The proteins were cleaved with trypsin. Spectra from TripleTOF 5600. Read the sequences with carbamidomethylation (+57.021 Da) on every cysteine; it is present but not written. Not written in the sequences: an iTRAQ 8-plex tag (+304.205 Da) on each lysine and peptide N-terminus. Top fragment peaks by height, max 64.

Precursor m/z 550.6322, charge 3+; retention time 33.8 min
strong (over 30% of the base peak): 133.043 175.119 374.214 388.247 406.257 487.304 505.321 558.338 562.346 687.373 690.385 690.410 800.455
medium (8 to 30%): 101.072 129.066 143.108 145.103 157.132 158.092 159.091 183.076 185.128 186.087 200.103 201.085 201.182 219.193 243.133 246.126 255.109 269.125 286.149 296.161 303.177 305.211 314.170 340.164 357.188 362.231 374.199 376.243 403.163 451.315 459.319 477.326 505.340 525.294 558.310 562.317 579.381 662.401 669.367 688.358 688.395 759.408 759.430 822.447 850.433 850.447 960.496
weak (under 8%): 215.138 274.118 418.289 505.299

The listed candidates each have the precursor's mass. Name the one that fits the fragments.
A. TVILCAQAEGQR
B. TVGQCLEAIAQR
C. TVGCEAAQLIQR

Option B, TVGQCLEAIAQR. How many b and y ions match? 4 for A, 13 for B and 5 for C.

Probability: 99%
Peak identities:
mz,ion
175.119,y1
303.177,y2
374.214,y3
487.304,y4
558.338,y5
687.373,y6
800.455,y7
960.496,y8
406.257,b1
505.321,b2
562.346,b3
690.410,b4
850.433,b5
158.092,y1-NH3
286.149,y2-NH3
357.188,y3-NH3
669.367,y6-H2O
477.326,a2
822.447,a5
157.132,int(AI-CO)
183.076,int(EA-H2O)
185.128,int(AI)
186.087,int(GQ)
200.103,int(AQ)
201.085,int(EA)
215.138,int(LE-CO)
243.133,int(LE)
296.161,int(LEA-H2O)
314.170,int(LEA)
403.163,int(CLE)
101.072,Imm-Q
133.043,Imm-C(cam)
305.211,tag ion